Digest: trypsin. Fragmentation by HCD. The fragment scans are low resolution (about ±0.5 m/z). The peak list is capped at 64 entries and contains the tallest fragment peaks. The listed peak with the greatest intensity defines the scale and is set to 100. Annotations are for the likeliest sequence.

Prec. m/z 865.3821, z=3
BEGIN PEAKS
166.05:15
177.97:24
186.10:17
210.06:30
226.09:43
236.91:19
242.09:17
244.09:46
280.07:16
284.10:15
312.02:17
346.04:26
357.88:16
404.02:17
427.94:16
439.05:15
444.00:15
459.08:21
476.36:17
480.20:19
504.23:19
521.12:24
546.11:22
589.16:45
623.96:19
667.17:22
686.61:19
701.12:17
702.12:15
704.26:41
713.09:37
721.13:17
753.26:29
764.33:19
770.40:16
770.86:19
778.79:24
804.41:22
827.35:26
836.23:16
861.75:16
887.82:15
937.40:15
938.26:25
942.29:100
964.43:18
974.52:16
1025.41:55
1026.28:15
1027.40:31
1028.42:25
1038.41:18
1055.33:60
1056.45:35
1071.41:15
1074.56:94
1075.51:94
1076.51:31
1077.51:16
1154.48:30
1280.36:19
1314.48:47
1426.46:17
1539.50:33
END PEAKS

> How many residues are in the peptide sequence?
21 residues in total.

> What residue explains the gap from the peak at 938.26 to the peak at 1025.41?
The separation is 87.15, consistent with serine (S) at residue mass 87.03.

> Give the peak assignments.
244.09	y2+
589.16	y5+
704.26	y6+
938.26	y8+
1025.41	y9+
1154.48	y10+
1314.48	y11+
439.05	y11+++
1539.50	y13+
770.40	y13++
964.43	y16++
242.09	b2+
504.23	b4+
667.17	b5+
827.35	b6+
942.29	b7+
1055.33	b8+
226.09	y2-H2O+
1038.41	b8-NH3+
1074.56	b17-H2O++
1027.40	a8+
1026.28	y9+ 13C
1056.45	b8+ 13C

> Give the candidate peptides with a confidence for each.
KLFDYC(cam)DIPQC(cam)ESSFDC(cam)GKPK
Reliability: confident

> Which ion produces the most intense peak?
The annotation at m/z 942.29 is b7+, which stands for the first 7 residues (KLFDYCD), charge 1+.

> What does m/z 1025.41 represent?
Assignment for m/z 1025.41: y9+, i.e. the last 9 residues (SSFDCGKPK), charge 1+.

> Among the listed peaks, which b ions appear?
b2, b4, b5, b6, b7 and b8.

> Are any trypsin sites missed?
1 missed: after K1.